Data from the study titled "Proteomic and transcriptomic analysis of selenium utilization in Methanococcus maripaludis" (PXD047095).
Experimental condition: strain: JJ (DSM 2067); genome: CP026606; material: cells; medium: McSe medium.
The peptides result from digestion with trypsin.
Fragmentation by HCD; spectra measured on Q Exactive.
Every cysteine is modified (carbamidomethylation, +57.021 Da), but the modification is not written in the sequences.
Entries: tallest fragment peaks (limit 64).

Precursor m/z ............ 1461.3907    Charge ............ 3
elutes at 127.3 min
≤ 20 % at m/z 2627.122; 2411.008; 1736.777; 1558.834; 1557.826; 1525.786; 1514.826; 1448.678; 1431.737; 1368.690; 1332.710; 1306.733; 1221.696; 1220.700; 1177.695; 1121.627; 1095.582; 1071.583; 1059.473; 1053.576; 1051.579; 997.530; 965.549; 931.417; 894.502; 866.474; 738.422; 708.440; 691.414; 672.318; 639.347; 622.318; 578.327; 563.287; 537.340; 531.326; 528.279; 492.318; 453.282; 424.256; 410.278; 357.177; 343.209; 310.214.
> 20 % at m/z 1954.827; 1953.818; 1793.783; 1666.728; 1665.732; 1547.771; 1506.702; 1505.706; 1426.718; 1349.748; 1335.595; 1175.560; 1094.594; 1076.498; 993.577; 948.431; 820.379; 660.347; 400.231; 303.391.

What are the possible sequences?
#1 AAIPLAK(+43.01)GEVQVEPIVVTIDENVCGACGICVQQCPYGAPR - 0.90

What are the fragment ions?
660.347 = y6+; 1335.595 = y11+; 820.379 = y7+; 1076.498 = y9+; 1954.827 = y17+ isotope; 400.231 = y4+; 1666.728 = y14+ isotope; 1506.702 = y13+ isotope; 1953.818 = y17+; 1665.732 = y14+; 1349.748 = b13+; 948.431 = y8+; 1505.706 = y13+; 1793.783 = y16+; 993.577 = b10+; 1175.560 = y10+; 1221.696 = b12+ isotope; 310.214 = PIV internal; 708.440 = b7+; 1220.700 = b12+; 453.282 = PLAK(+43.01) internal; 1121.627 = b11+; 639.347 = PLAK(+43.01)GE internal; 343.209 = y3+; 537.340 = b6+; 691.414 = b7-NH3+; 1059.473 = y9-NH3+; 1736.777 = y15+; 2411.008 = y21+; 894.502 = b9+; 931.417 = y8-NH3+; 357.177 = EVQ internal; 1448.678 = y12+; 1332.710 = b13-NH3+; 563.287 = y5+